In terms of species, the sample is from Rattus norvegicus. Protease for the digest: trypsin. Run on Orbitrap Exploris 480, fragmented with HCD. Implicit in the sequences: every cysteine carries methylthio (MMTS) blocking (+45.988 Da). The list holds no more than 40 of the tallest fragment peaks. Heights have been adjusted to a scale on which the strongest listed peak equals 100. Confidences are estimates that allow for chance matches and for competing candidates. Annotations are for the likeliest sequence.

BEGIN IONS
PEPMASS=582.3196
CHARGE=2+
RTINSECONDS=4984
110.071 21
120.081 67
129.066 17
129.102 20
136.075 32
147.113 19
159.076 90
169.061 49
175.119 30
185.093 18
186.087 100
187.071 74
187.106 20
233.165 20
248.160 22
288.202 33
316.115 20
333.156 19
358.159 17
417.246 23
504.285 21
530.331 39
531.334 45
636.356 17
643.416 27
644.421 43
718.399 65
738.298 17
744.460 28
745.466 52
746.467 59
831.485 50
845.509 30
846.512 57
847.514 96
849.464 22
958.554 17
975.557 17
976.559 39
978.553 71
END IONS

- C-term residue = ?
  That is lysine (K).

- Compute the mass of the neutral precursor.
  1162.625 Da, found by subtracting 1.00728 from the m/z and multiplying the difference by 2.

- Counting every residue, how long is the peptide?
  10 residues.

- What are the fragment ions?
  147.11: y1 +K; 248.16: y2 +T; 718.40: y6; 831.49: y7 +I; 978.55: y8 +F; 186.09: b2 +GQ; 333.16: b3 +F; 129.10: y1-H2O; 169.06: b2-NH3; 358.16: int. IED; 120.08: imm(F)

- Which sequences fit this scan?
  GQFIEDLITK (99%)
Likely also present: DAETTLLELR (2+, m/z 580.81): 175.12: y1; 187.07: b2; 288.20: y2; 316.12: b3; 417.25: y3; 530.33: y4; 643.42: y5; 744.46: y6; 845.51: y7